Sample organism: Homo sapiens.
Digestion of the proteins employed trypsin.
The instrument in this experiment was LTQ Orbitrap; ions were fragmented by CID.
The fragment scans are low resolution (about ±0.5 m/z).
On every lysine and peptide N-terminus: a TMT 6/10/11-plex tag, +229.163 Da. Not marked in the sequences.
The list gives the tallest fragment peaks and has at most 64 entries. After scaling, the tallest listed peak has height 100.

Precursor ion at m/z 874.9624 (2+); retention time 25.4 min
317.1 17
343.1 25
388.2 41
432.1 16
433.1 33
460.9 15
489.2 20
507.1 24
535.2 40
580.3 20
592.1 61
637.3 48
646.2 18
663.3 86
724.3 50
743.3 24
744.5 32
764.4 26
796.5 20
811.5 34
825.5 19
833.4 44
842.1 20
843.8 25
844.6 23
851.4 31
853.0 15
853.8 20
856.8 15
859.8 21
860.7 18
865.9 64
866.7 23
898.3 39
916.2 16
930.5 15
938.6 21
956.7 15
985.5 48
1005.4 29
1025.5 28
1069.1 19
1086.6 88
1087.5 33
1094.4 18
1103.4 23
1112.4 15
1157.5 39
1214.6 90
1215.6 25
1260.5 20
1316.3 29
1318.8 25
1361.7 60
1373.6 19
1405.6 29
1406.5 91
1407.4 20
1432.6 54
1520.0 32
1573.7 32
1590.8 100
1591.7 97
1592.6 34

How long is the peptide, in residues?
Peptide length = 14 residues.

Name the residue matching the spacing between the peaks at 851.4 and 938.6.
Gap 87.2: serine (S), residue mass 87.0.

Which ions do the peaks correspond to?
1214.6 is y11; 1086.6 is y9; 663.3 is b5; 865.9 is parent-H2O++; 592.1 is b4; 1361.7 is y12; 1432.6 is y13; 724.3 is y5; 637.3 is y4; 985.5 is y8; 833.4 is b7-H2O; 388.2 is b2; 535.2 is b3; 1157.5 is y10; 898.3 is y7; 811.5 is y6; 1087.5 is y9 iso1; 433.1 is y2; 851.4 is b7; 1316.3 is b12; 1025.5 is b9; 764.4 is b6; 1215.6 is y11 iso1; 507.1 is a3; 938.6 is b8; 580.3 is y3; 1373.6 is b13; 1094.4 is b10-H2O; 317.1 is b1; 1112.4 is b10

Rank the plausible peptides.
{"SAFGATSSSSGFGK": "99%"}

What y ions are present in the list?
y2, y3, y4, y5, y6, y7, y8, y9, y10, y11, y12 and y13.

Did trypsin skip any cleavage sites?
None present.

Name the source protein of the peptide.
ATP-dependent RNA helicase DDX42 (DDX42, Q86XP3), residues 37 to 50.